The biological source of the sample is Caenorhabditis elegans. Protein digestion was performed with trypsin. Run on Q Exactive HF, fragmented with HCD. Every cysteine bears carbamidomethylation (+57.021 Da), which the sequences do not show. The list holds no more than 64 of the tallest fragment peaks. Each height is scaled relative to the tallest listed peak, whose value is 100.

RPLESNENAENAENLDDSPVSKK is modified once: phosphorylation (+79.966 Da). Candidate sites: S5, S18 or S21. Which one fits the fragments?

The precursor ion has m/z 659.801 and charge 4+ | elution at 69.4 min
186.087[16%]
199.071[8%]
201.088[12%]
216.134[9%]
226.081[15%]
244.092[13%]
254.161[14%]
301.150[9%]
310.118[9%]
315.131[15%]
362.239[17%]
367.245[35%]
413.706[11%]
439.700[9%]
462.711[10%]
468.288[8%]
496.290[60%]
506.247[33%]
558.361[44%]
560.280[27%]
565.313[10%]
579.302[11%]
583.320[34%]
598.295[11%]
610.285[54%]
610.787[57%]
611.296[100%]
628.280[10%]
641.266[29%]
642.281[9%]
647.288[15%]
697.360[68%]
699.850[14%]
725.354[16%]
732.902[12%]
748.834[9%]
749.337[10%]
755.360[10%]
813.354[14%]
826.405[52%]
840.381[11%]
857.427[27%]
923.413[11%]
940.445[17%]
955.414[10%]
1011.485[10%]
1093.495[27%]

The modification is on S18: RPLESNENAENAENLDDS[Phospho]PVSKK. A fit to y3 at 362.239 and y5 at 558.361 is obtained with S18 and not with S21. Compatible with b5 at 583.320, b6 at 697.360 and b7 at 826.405: S18. Not compatible: S5.

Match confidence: very high, 99%
Fragment assignments: int. NA 186.09 | int. AE 201.09 | int. SK 216.13 | int. NE-H2O 226.08 | int. NE 244.09 | b2 254.16 | int. ENA 315.13 | y3 362.24 | b3 367.25 | b7++ 413.71 | b4 496.29 | b9++ 506.25 | y5 558.36 | b5-H2O 565.31 | b5 583.32 | b6 697.36 | y13-H3PO4++ 699.85 | y6 725.35 | y13++ 748.83 | y13++ isotope 749.34 | y14++ 813.35 | b7 826.41 | y7 840.38 | y8-H3PO4 857.43 | b8-NH3 923.41 | b8 940.45 | y8 955.41 | b9 1011.49